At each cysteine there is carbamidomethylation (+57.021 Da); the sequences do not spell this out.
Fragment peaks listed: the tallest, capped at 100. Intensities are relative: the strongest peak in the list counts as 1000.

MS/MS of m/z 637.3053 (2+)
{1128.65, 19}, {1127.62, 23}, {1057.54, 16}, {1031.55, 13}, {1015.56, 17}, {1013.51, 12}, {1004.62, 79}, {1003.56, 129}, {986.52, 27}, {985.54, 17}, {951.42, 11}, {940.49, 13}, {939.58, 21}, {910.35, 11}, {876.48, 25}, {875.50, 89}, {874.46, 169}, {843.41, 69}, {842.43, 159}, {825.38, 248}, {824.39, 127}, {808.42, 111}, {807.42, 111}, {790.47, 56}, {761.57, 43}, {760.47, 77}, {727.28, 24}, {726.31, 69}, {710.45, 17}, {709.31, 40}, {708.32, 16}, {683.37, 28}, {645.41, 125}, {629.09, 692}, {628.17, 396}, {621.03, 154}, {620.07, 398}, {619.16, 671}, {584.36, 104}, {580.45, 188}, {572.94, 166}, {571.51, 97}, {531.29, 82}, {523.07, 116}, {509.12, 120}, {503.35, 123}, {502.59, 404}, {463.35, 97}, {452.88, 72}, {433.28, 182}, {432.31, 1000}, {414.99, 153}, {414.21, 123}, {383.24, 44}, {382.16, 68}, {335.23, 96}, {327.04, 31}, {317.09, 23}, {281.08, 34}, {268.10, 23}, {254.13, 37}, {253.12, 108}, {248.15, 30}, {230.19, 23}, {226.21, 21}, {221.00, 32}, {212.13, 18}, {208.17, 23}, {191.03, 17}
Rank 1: (+27.99)-NKENDNVPSTK
Conf.: likely, 80%
Could also be: NK(+27.99)ENDNVPSTK (unlikely, 5%)
Too few site-determining ions to place the modification firmly.
Neutral mass: 1272.596 Da
Peak annotations for the first candidate: 230.19 -> y2-H2O, 248.15 -> y2, 253.12 -> b2-H2O, 335.23 -> y3, 382.16 -> b3-H2O, 414.21 -> y4-H2O, 432.31 -> y4, 433.28 -> y4+i, 502.59 -> y9(2+), 531.29 -> y5, 628.17 -> precursor-H2O(2+), 645.41 -> y6, 726.31 -> b6-NH3, 727.28 -> b6-NH3+i, 760.47 -> y7, 761.57 -> y7+i, 824.39 -> b7-H2O, 825.38 -> b7-NH3, 842.43 -> b7, 843.41 -> b7+i, 874.46 -> y8, 875.50 -> y8+i, 939.58 -> b8, 940.49 -> b8+i, 985.54 -> y9-H2O, 986.52 -> y9-NH3, 1003.56 -> y9, 1004.62 -> y9+i, 1127.62 -> b10, 1128.65 -> b10+i

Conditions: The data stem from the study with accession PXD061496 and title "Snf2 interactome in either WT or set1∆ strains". The origin of the sample is Saccharomyces cerevisiae. The peptides come from proteins digested with trypsin. Data acquired on Orbitrap Fusion. Fragment tolerance: 0.5 m/z.